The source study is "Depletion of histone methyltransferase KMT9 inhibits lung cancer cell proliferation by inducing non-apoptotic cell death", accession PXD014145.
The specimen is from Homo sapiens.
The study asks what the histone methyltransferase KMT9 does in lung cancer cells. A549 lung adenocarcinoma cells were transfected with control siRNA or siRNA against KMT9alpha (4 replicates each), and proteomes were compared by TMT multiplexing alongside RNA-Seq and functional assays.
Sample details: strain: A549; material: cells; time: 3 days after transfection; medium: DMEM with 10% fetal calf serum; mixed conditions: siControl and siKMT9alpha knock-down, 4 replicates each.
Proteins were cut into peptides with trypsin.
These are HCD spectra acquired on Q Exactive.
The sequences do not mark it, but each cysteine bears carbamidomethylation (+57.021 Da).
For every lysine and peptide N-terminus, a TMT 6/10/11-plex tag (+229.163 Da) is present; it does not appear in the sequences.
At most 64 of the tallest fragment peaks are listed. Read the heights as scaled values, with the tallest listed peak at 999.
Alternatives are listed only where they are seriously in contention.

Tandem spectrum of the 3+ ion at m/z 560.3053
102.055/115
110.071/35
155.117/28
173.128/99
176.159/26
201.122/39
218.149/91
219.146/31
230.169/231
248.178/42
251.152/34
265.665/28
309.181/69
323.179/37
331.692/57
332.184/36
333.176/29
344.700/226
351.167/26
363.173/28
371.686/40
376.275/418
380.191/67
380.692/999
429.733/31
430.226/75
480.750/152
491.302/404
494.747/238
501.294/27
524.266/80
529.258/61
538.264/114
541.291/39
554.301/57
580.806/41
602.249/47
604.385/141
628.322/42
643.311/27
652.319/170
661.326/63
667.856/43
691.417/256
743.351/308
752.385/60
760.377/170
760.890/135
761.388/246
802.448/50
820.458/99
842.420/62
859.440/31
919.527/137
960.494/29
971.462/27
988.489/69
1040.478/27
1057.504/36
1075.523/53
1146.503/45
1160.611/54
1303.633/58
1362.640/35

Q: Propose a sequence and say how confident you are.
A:
1. DRGSDVESLDK: firm, 99%

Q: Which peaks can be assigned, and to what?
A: 376.28 y1, 491.30 y2, 604.39 y3, 691.42 y4, 820.46 y5, 919.53 y6, 667.86 y10++, 501.29 b2, 251.15 b2++, 323.18 b4++, 760.38 b5, 380.69 b5++, 859.44 b6, 430.23 b6++, 988.49 b7, 494.75 b7++, 1075.52 b8, 538.26 b8++, 1303.63 b10, 652.32 b10++, 802.45 y5-H2O, 580.81 y9-H2O++, 541.29 b3-NH3, 628.32 b4-NH3, 743.35 b5-NH3, 371.69 b5-H2O++, 842.42 b6-NH3, 971.46 b7-NH3, 1057.50 b8-H2O, 529.26 b8-H2O++, 643.31 b10-H2O++, 960.49 a7, 554.30 precursor-H2O+++, 173.13 internal-SL-CO, 201.12 internal-SL, 102.06 imm. E, 230.17 cleaved tag

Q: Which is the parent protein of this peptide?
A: ATP-dependent zinc metalloprotease YME1L1 (YME1L1, Q96TA2), residues 243 to 253.